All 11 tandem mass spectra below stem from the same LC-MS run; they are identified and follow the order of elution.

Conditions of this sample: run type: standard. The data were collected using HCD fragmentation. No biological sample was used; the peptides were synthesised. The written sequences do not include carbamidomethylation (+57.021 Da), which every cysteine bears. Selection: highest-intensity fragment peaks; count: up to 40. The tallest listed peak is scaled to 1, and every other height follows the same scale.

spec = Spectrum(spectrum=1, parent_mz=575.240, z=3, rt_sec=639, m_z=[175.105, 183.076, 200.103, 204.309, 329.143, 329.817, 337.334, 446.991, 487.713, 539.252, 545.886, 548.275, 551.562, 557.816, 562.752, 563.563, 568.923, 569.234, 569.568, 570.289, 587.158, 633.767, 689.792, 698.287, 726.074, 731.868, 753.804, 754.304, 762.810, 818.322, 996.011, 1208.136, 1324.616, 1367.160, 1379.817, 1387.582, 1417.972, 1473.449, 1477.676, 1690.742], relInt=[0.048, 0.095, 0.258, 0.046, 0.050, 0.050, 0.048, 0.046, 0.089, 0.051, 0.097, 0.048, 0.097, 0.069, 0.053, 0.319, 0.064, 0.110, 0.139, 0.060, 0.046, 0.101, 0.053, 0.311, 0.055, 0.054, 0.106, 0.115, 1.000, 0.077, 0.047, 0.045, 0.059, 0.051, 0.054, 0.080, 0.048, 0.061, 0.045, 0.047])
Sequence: AQEEYERDHCSGSR
Assignment confidence: 90%
Backbone bonds with an ion: 6 of 13
Residues the ladder does not order: Y5-E6, D8-R14
Peak identities:
mz,ion
762.810,y12 2+
698.287,y11 2+
200.103,b2
569.568,p-NH3 3+
754.304,y12-NH3 2+
569.234,p-H2O 3+
753.804,y12-H2O 2+
633.767,y10 2+
551.562,y13 3+
183.076,b2-NH3
487.713,y8 2+
818.322,y7
329.143,b3

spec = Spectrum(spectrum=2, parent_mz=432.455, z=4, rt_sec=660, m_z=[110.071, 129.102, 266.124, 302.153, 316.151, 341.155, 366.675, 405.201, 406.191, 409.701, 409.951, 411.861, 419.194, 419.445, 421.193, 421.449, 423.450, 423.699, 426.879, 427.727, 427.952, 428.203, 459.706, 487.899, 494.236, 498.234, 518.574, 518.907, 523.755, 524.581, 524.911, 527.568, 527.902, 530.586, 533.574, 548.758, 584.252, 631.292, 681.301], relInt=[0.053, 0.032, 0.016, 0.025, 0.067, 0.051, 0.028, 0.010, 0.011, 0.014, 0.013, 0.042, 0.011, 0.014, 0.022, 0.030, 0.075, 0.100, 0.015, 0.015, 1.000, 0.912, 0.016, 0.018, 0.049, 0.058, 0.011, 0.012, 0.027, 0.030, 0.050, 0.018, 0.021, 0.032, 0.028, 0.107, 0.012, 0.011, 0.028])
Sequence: HQIDHTGEKPYNCK
Assignment confidence: 99%
Backbone bonds with an ion: 9 of 13
Residues the ladder does not order: I3-D4, G7-E8, Y11-C13
Peak identities:
mz,ion
427.952,p-H2O 4+
428.203,p-NH3 4+
548.758,y9 2+
316.151,b5 2+
498.234,y8 2+
110.071,immonium H
341.155,y5 2+
494.236,b4
411.861,y10 3+
129.102,y1-H2O
530.586,y13 3+
681.301,y5
366.675,b6 2+
523.755,b9 2+
527.902,b13 3+ isotope
527.568,b13 3+
487.899,y12 3+
266.124,b2
459.706,b8 2+
584.252,y4
631.292,b5
405.201,y6 2+

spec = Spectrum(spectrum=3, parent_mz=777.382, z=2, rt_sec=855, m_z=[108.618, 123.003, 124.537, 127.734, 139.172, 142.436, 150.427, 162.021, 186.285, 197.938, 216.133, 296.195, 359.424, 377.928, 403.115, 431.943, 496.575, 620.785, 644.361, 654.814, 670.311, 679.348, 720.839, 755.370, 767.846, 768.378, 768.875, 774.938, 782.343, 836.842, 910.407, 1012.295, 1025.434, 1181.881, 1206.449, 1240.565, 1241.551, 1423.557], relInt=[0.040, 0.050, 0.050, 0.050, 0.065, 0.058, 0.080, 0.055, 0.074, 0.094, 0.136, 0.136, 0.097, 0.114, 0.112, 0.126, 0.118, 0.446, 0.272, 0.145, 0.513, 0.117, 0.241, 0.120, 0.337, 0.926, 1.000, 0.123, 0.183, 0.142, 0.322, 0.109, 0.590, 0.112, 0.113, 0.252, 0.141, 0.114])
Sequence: ITVSKDQSSCTTAR
Assignment confidence: 99%
Backbone bonds with an ion: 7 of 13
Residues the ladder does not order: S4-K5, S8-T12, A13-R14
Peak identities:
mz,ion
768.875,p-NH3 2+
768.378,p-H2O 2+
1025.434,y9
670.311,y12 2+
620.785,y11 2+
910.407,y8
644.361,b6
1240.565,y11
720.839,y13 2+
782.343,y7
654.814,b12 2+
216.133,int SK
296.195,b3-H2O

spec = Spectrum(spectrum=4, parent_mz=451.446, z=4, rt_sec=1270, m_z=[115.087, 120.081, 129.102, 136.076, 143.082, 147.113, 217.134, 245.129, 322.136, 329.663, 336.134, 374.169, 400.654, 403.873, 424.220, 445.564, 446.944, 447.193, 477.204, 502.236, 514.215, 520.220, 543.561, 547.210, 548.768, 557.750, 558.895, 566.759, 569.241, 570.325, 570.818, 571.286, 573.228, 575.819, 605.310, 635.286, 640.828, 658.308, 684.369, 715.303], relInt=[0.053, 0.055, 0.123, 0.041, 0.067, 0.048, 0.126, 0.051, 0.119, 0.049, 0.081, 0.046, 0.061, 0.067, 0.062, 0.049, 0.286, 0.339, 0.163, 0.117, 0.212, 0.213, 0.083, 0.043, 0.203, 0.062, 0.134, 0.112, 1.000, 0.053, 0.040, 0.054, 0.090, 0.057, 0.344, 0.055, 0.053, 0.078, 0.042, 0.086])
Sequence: PFECHECGKSFNYK
Assignment confidence: 99%
Backbone bonds with an ion: 10 of 13
Residues the ladder does not order: C7-K9, N12-Y13
Peak identities:
mz,ion
569.241,y13 3+
447.193,p-NH3 4+
446.944,p-H2O 4+
520.220,y12 3+
477.204,y11 3+
217.134,a2
129.102,y1-H2O
502.236,y8 2+
566.759,y9 2+
573.228,b9 2+
715.303,y11 2+
336.134,b5 2+
424.220,y3
557.750,y9-H2O 2+
400.654,b6 2+
120.081,immonium F
635.286,y10 2+
571.286,y4
245.129,b2
329.663,y5 2+
147.113,y1
374.169,b3
136.076,immonium Y

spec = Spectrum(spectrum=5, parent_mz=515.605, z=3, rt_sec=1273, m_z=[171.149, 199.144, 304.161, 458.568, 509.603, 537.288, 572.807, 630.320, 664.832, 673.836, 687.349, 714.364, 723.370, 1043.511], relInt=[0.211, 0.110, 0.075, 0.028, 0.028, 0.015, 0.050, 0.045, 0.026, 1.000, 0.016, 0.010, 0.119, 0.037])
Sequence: VVSDAVRQGTIDER
Assignment confidence: 90%
Backbone bonds with an ion: 6 of 13
Residues the ladder does not order: V6-D12, E13-R14
Peak identities:
mz,ion
673.836,y12 2+
171.149,a2
723.370,y13 2+
199.144,b2
304.161,y2
572.807,y10 2+
630.320,y11 2+
509.603,p-H2O 3+
664.832,y12-H2O 2+
537.288,y9 2+
714.364,y13-H2O 2+

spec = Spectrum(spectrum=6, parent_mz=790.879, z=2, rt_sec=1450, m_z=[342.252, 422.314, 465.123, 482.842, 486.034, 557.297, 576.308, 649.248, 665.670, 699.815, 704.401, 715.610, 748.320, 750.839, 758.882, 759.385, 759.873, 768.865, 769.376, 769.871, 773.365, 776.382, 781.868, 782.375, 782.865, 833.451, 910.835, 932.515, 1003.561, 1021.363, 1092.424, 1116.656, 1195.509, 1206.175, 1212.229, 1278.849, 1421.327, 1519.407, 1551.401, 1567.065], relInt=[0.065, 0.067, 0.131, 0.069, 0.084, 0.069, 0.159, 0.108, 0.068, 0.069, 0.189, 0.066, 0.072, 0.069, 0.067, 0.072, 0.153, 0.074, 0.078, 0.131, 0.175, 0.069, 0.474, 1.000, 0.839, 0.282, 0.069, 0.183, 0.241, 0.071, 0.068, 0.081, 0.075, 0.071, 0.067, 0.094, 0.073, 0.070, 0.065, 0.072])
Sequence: CSGCIAVEKSLNSR
Assignment confidence: 90%
Backbone bonds with an ion: 6 of 13
Residues the ladder does not order: C1-C4, S10-R14
Peak identities:
mz,ion
782.375,p-NH3 2+
781.868,p-H2O 2+
833.451,y7
1003.561,y9
704.401,y6
932.515,y8
576.308,y5
465.123,b4
649.248,b6
1116.656,y10
748.320,b7

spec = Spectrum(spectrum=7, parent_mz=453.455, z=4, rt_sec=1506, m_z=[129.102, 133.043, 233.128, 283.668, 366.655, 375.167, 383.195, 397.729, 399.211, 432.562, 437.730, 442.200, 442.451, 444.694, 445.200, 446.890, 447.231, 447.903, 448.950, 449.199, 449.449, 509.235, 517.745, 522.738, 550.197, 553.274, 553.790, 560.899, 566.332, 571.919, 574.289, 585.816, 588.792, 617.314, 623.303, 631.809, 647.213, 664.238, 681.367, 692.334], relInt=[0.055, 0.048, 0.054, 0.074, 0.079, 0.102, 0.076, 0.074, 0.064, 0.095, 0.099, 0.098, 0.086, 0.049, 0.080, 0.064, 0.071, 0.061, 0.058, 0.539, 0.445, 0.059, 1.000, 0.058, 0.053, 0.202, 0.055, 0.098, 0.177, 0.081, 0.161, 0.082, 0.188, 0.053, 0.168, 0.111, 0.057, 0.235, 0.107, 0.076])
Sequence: PYECNICEKAFSHR
Assignment confidence: 99%
Backbone bonds with an ion: 7 of 13
Residues the ladder does not order: Y2-C4, E8-K9, A10-F11, S12-R14
Peak identities:
mz,ion
517.745,y8 2+
449.199,p-NH3 4+
449.449,p-NH3 4+ isotope
664.238,b5
574.289,y9 2+
437.730,y7 2+
571.919,y13 3+
383.195,y9 3+
399.211,y3
509.235,y8-NH3 2+
448.950,p-H2O 4+
647.213,b5-NH3
233.128,a2
617.314,y5
550.197,b4
133.043,immonium C(cam)

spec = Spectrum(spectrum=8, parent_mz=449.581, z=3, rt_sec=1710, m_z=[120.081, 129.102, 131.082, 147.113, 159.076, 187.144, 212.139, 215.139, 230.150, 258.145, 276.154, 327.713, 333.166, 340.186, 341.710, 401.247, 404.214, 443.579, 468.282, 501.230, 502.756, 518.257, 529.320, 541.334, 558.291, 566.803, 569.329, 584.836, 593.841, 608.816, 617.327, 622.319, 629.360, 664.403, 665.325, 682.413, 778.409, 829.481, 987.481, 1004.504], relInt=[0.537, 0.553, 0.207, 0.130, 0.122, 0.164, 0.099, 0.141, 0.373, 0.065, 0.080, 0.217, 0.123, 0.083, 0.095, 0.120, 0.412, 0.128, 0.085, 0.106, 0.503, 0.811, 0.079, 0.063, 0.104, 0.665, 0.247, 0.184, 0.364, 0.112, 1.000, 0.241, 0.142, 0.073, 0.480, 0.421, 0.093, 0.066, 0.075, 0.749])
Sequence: LTKPELFNGAEK
Assignment confidence: 99%
Backbone bonds with an ion: 9 of 11
Residues the ladder does not order: P4-E5, G9-A10
Peak identities:
mz,ion
617.327,y11 2+
518.257,y5
1004.504,y9
566.803,y10 2+
129.102,y1-H2O
120.081,immonium F
502.756,y9 2+
665.325,y6
682.413,b6
404.214,y4
230.150,int TK
569.329,b5
187.144,a2
215.139,b2
147.113,y1
443.579,p-H2O 3+
333.166,y6 2+
608.816,y11-NH3 2+
501.230,y5-NH3
558.291,y10-NH3 2+
212.139,int TK-H2O
341.710,b6 2+
778.409,y7
468.282,int KPEL
340.186,int PEL
276.154,y2
987.481,y9-NH3
664.403,b6-H2O
829.481,b7
258.145,y2-H2O
541.334,a5

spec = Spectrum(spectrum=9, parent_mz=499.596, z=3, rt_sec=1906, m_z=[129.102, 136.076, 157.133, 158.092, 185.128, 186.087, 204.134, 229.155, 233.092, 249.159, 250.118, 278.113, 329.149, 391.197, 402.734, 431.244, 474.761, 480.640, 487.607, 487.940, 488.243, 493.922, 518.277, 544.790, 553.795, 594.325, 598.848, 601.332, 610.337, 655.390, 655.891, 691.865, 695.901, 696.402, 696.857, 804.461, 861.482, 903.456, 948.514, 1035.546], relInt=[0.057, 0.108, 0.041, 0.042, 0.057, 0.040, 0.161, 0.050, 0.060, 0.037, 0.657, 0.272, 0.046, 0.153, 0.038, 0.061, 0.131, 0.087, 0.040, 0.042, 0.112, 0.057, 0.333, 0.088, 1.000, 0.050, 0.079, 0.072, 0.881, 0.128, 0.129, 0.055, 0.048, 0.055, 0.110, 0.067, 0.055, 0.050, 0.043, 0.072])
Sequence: NYIASSGPLFKDGK
Assignment confidence: 99%
Backbone bonds with an ion: 9 of 13
Residues the ladder does not order: P8-L9, F10-D12, G13-K14
Peak identities:
mz,ion
553.795,y11 2+
610.337,y12 2+
250.118,a2
518.277,y10 2+
278.113,b2
204.134,y2
391.197,b3
474.761,y9 2+
136.076,immonium Y
544.790,y11-H2O 2+
1035.546,y10
601.332,y12-H2O 2+
804.461,y7
431.244,y8 2+
129.102,y1-H2O
185.128,int IA
493.922,p-NH3 3+
861.482,y8
691.865,y13 2+
594.325,y5
903.456,b9
948.514,y9
157.133,int IA-CO
402.734,y7 2+

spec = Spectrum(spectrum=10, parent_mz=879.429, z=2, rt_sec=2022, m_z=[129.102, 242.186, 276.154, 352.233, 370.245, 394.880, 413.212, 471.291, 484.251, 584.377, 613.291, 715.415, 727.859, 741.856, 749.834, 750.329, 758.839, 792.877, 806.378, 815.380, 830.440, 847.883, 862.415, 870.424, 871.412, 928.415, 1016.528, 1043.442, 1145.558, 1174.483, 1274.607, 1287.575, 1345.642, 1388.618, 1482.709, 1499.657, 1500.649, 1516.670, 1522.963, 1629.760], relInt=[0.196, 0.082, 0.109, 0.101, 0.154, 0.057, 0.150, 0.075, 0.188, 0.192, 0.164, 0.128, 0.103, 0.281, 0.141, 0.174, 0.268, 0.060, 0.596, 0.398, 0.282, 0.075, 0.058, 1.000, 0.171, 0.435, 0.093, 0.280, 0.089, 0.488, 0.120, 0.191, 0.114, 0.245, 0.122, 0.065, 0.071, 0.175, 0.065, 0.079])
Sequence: KLQTLMDWEEAHEK
Assignment confidence: 99%
Backbone bonds with an ion: 13 of 13
Residues the ladder does not order: none
Peak identities:
mz,ion
870.424,p-H2O 2+
806.378,b13 2+
1174.483,y9
928.415,y7
815.380,y13 2+
830.440,b7
741.856,b12 2+
1043.442,y8
758.839,y12 2+
1388.618,y11
129.102,y1-H2O
584.377,b5
1287.575,y10
484.251,y4
1516.670,y12
750.329,y12-NH3 2+
613.291,y5
370.245,b3
413.212,y3
749.834,y12-H2O 2+
715.415,b6
1482.709,b12
1274.607,b10
1345.642,b11
276.154,y2
352.233,b3-H2O
1016.528,b8
1145.558,b9
242.186,b2
1629.760,y13
471.291,b4
1500.649,y12-NH3 isotope
1499.657,y12-NH3

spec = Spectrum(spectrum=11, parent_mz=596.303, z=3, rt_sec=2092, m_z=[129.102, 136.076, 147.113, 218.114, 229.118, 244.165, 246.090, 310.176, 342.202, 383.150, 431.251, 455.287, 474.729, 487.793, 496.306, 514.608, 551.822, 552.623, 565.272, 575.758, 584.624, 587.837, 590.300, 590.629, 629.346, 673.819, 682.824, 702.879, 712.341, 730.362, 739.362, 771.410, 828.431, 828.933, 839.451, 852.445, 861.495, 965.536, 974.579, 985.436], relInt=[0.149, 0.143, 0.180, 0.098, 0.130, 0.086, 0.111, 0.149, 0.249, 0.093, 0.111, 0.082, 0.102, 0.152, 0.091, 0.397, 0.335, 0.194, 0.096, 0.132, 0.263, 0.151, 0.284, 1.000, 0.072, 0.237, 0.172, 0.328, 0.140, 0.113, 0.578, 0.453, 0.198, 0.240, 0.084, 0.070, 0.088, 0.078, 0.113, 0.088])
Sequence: MNHFRVYSDITLYK
Assignment confidence: 99%
Backbone bonds with an ion: 9 of 13
Residues the ladder does not order: R5-Y7, S8-D9, I10-T11
Peak identities:
mz,ion
590.629,p-NH3 3+
739.362,b12 2+
771.410,y12 2+
514.608,y12 3+
702.879,y11 2+
590.300,p-H2O 3+
828.933,y13 2+ isotope
673.819,b11-H2O 2+
828.431,y13 2+
552.623,y13 3+
147.113,y1
682.824,b11 2+
310.176,y2
129.102,y1-H2O
136.076,immonium Y
575.758,b9 2+
229.118,int DI
730.362,b12-H2O 2+
246.090,b2
474.729,b7 2+
383.150,b3
839.451,y7
629.346,y10 2+